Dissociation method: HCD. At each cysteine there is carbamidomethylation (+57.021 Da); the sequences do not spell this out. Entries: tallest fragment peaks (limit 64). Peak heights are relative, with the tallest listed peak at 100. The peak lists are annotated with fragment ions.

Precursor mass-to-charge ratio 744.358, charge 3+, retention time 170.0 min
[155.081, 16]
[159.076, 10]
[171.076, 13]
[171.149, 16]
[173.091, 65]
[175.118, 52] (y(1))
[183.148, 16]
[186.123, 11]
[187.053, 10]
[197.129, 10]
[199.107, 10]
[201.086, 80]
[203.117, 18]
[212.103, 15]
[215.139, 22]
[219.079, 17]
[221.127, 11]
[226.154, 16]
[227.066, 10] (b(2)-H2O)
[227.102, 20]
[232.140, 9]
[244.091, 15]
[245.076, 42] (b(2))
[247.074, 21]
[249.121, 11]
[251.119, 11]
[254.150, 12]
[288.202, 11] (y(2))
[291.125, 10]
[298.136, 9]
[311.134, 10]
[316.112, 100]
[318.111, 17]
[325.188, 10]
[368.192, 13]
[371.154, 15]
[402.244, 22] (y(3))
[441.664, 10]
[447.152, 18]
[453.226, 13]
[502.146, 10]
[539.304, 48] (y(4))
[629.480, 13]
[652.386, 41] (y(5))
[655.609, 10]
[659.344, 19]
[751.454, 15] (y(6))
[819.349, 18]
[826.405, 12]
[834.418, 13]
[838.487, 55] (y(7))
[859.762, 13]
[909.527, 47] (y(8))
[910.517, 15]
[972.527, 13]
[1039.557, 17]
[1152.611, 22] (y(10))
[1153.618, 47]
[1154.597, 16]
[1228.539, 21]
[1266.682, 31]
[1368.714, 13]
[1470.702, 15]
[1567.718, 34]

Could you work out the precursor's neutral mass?
Evaluating 3 × (m/z − 1.00728) gives 2230.052 Da.

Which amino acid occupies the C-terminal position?
Residue: arginine (R).

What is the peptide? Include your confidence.
EDM[Oxidation]AELTCLNEASVLHNLR
Confidence: 90%

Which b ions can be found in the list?
b2.

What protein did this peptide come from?
Myosin-11 (MYH11, P35749), residues 88 to 106; it is shared, with other genes numbering 1.

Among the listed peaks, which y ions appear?
y1, y2, y3, y4, y5, y6, y7, y8 and y10.

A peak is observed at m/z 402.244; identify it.
mz=402.244; ion=y(3); description=the last 3 residues (NLR), charge 1+